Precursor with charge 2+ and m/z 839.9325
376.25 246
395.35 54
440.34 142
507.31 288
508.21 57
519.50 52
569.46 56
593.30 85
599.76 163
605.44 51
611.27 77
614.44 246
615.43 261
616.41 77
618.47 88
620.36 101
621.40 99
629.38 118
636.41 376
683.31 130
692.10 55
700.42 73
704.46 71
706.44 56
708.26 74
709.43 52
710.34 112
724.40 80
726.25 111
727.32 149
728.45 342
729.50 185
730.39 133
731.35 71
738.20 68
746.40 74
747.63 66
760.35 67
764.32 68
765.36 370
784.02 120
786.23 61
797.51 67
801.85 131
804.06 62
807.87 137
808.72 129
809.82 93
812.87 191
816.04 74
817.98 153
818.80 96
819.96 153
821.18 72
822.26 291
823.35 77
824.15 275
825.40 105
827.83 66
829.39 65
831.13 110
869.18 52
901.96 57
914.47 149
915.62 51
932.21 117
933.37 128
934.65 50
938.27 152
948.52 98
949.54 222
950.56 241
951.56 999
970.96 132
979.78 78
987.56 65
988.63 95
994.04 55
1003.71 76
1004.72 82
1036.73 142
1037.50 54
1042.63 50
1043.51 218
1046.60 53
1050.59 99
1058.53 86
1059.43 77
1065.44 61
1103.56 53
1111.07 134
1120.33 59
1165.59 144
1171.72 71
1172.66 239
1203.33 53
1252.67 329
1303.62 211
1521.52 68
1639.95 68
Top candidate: LAEISDVWEEMK[TMT6plex] (prob. 99%)
PTMs: a TMT 6/10/11-plex tag on K12
Precursor error: +1.1 ppm
Backbone bonds with an ion: 9 of 11
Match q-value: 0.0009
Protein: Spectrin beta chain, non-erythrocytic 1 (SPTBN1, Q01082)
Observed mass: 1677.850 Da
Fragment assignments: 376.25 y1; 507.31 y2; 636.41 y3; 765.36 y4; 951.56 y5; 1050.59 y6; 1165.59 y7; 1252.67 y8; 683.31 y9++; 629.38 b6; 728.45 b7; 914.47 b8; 1043.51 b9; 1172.66 b10; 1303.62 b11; 611.27 b6-H2O; 710.34 b7-H2O; 700.42 a7; 831.13 precursor-H2O++; 508.21 y2 iso1; 729.50 b7 iso1; 915.62 b8 iso1

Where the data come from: Sampled organism(s): Homo sapiens. Enzymatic digestion was performed using trypsin. The peptide ions were fragmented by CID; the mass spectrometer was Orbitrap Fusion Lumos. Low-resolution MS/MS; allow 0.5 m/z on fragment masses.